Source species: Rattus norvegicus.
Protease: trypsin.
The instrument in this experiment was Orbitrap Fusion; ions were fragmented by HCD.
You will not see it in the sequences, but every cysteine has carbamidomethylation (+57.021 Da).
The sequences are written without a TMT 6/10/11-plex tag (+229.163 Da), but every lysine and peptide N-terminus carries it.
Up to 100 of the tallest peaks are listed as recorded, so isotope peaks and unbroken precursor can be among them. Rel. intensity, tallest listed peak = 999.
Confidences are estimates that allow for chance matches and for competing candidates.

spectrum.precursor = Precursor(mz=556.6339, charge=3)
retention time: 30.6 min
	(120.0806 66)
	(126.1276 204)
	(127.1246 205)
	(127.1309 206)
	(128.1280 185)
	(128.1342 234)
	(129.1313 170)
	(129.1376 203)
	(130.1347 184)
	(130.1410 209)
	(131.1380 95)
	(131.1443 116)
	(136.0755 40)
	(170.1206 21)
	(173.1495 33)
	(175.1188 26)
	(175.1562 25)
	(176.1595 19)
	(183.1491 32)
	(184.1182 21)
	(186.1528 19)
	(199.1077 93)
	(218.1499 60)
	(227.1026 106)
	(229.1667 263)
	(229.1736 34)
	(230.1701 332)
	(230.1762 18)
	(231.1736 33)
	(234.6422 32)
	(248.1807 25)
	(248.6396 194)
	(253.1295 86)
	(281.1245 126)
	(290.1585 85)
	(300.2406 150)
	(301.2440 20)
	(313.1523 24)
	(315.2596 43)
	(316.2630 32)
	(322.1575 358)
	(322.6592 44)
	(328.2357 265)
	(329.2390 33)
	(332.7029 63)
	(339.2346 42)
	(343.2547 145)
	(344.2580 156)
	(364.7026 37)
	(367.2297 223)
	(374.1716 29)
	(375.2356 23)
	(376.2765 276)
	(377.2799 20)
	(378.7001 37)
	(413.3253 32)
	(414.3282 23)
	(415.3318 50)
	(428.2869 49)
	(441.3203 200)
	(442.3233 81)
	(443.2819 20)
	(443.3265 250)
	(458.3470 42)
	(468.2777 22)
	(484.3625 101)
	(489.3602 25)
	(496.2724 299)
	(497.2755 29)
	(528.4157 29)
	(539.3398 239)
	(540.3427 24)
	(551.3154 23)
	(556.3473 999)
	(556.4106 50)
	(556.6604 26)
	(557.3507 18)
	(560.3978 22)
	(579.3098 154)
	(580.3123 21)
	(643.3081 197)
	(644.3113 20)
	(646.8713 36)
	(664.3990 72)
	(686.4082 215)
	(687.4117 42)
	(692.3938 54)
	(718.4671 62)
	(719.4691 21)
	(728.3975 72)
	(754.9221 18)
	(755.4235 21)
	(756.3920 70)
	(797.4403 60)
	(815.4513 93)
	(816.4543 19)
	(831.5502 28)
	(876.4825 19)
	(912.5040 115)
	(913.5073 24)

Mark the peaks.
{"120.08": "F immonium", "126.13": "tag reporter", "127.12": "tag reporter", "127.13": "tag reporter", "128.13": "tag reporter", "128.13": "tag reporter", "129.13": "tag reporter", "129.14": "tag reporter", "130.13": "tag reporter", "130.14": "tag reporter", "131.14": "tag reporter", "131.14": "tag reporter", "136.08": "Y immonium", "184.12": "b1^2+", "230.17": "cleaved tag", "231.17": "cleaved tag iso1", "248.64": "b2^2+", "313.15": "b3-H2O^2+", "322.16": "b3^2+", "322.66": "b3^2+ iso1", "339.23": "a1", "367.23": "b1", "374.17": "internal PEF", "376.28": "y1", "377.28": "y1 iso1", "378.70": "b4^2+", "468.28": "a2", "496.27": "b2", "497.28": "b2 iso1", "539.34": "y2", "540.34": "y2 iso1", "579.31": "b3-CH4SO", "580.31": "b3-CH4SO iso1", "643.31": "b3", "644.31": "b3 iso1", "686.41": "y3", "687.41": "y3 iso1", "692.39": "b4-CH4SO", "728.40": "a4", "756.39": "b4", "797.44": "y4-H2O", "815.45": "y4", "816.45": "y4 iso1", "912.50": "y5", "913.51": "y5 iso1"}

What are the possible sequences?
HEM(ox)LPEFYK (confidence 99%)